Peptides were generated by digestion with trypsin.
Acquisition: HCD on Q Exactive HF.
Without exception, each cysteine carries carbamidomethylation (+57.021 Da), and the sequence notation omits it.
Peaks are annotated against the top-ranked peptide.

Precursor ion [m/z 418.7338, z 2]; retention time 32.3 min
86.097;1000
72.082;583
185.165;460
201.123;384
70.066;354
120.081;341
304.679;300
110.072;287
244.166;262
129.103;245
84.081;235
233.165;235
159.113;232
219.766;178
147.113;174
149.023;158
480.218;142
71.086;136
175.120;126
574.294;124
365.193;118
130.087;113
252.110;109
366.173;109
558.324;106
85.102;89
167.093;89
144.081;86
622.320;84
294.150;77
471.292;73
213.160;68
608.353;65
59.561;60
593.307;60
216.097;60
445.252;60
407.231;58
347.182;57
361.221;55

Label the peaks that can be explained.
- 147.113: y1 +K
- 244.166: y2 +P
- 471.292: y4 +NL
- 608.353: y5 +H
- 304.679: y5++
- 361.221: y6++ +L
- 366.173: b3 +DLH
- 480.218: b4 +N
- 593.307: b5 +L
- 129.103: y1-H2O
- 130.087: y1-NH3
- 201.123: a2
- 252.110: internal HN
- 365.193: internal LHN
- 70.066: P immonium
- 84.081: K-NH3 immonium
- 86.097: L/I immonium
- 110.072: H immonium

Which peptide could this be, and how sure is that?
DLHNLPK
Confidence: 99%

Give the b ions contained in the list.
b3, b4 and b5.

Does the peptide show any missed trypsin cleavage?
No.

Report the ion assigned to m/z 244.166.
The ion at m/z 244.166 is y2, corresponding to the last 2 residues (PK), charge 1+.